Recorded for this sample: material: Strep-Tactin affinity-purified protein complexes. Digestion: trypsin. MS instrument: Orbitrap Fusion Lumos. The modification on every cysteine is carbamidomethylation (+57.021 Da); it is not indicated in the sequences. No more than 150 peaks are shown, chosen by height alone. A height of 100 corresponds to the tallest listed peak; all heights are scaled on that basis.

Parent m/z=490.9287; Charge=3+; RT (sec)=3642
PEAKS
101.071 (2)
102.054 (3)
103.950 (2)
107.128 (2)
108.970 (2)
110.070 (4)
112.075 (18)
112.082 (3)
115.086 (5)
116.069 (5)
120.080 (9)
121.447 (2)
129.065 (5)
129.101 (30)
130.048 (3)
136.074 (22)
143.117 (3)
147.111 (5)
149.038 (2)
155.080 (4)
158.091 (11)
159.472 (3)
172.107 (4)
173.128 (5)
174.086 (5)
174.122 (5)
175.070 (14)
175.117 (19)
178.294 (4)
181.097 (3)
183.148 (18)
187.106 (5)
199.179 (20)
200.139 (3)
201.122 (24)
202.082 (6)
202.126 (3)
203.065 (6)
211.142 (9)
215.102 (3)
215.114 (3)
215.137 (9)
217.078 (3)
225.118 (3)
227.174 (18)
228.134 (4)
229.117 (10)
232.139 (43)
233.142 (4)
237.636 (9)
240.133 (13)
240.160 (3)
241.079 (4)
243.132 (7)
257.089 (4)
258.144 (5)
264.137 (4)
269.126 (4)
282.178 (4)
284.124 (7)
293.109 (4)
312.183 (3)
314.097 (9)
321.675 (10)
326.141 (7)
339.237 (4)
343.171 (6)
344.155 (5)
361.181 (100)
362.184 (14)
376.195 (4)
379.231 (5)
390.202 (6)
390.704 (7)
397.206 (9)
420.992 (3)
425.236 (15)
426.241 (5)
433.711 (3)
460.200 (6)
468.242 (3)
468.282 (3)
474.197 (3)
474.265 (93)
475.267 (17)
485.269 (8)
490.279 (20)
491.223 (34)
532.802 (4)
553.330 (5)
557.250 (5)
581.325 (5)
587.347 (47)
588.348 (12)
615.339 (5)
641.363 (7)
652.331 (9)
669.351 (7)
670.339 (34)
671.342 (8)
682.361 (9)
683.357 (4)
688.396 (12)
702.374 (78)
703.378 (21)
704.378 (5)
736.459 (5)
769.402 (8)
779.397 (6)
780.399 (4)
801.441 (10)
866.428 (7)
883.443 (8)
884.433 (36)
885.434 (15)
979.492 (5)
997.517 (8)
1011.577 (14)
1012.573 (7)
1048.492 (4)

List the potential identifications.
N[Deamidated]SEKPIVDLIEGR
Estimated confidence: almost certain, 99%

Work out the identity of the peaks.
y1 +R 175.117
y2 +G 232.139
y3 +E 361.181
y3 2+ 181.097
y4 +I 474.265
y4 2+ 237.636
y5 +L 587.347
y6 +D 702.374
y7 +V 801.441
y9 +PI 1011.577
b2 +N[Deamidated]S 203.065
b4 +EK 460.200
b5 +P 557.250
b6 +I 670.339
b7 +V 769.402
b8 +D 884.433
b9 +L 997.517
y1-NH3 158.091
y2-NH3 215.114
y3-H2O 343.171
y3-NH3 344.155
b3-H2O 314.097
b6-H2O 652.331
b8-H2O 866.428
b8-H2O 2+ 433.711
a2 175.070
int PI-CO 183.148
int VD-CO 187.106
int LI-CO 199.179
int DL-CO 201.122
int PI 211.142
int VD 215.102
int IE-CO 215.137
int LI 227.174
int DL 229.117
int EK-H2O 240.133
int IE 243.132
int EK 258.144
int KPI 339.237
int PIVD 425.236
int EKPI 468.282
imm E 102.054
int DL-CO M+1 202.126
y2 M+1 233.142
y3 M+1 362.184
int PIVD M+1 426.241
y4 M+1 475.267
y5 M+1 588.348
b6 M+1 671.342
y6 M+1 703.378
y6 M+2 704.378
b8 M+1 885.434
y9 M+1 1012.573

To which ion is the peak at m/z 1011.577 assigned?
At m/z 1011.577 the ion is y9, which denotes the last 9 residues (PIVDLIEGR), charge 1+.

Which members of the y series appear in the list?
y1, y2, y3, y4, y5, y6, y7 and y9.

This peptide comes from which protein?
Archaeal Lon protease (HNP85_000895, A0A8T4GZQ2), residues 83 to 95 (other genes whose proteins hold it: 6).

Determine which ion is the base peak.
m/z 361.181 is identified as y3, representing the last 3 residues (EGR), charge 1+.